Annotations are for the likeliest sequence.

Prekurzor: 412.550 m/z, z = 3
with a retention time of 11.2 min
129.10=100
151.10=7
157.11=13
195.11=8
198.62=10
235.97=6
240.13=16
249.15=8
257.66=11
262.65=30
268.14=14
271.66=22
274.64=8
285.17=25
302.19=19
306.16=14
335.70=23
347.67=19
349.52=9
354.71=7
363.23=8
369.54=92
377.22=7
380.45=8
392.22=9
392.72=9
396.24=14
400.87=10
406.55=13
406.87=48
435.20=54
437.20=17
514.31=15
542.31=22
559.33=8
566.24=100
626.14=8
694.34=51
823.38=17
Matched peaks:
| m/z | ion |
|---|---|
| 435.20 | y3 |
| 566.24 | y4 |
| 694.34 | y5 |
| 347.67 | y5 2+ |
| 823.38 | y6 |
| 285.17 | b2 |
| 542.31 | b4 |
| 271.66 | b4 2+ |
| 335.70 | b5 2+ |
| 268.14 | b2-NH3 |
| 396.24 | b3-NH3 |
| 198.62 | b3-NH3 2+ |
| 262.65 | b4-H2O 2+ |
| 392.22 | b6-H2O 2+ |
| 514.31 | a4 |
| 406.55 | p-H2O 3+ |
| 406.87 | p-NH3 3+ |
Match: RQKEKMMRE
How sure: confident, 99%
PTMs: none; Elemental formula: C49H90N18O15S2; Share of listed intensity explained: 55%; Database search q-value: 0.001; From protein: Large ribosomal subunit protein uL22 (LOC113503318, A0A7E5WJV7); Location: 179-187; Taxon: Trichoplusia ni; Observed mass: 1234.628 Da; Specificity: one end was not made by the enzyme; Order not shown by the fragments: R1-Q2, M7-E9

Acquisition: Source organism: Trichoplusia ni. Experimental condition: strain: High Five cells; material: purified recombinant human UBR4/KCMF1/CALM1 complex with copurified insect proteins; extract: HisTrap affinity and size-exclusion purification. Protease: Asp-N. Mass spectrometer Orbitrap Exploris 480, fragmentation HCD.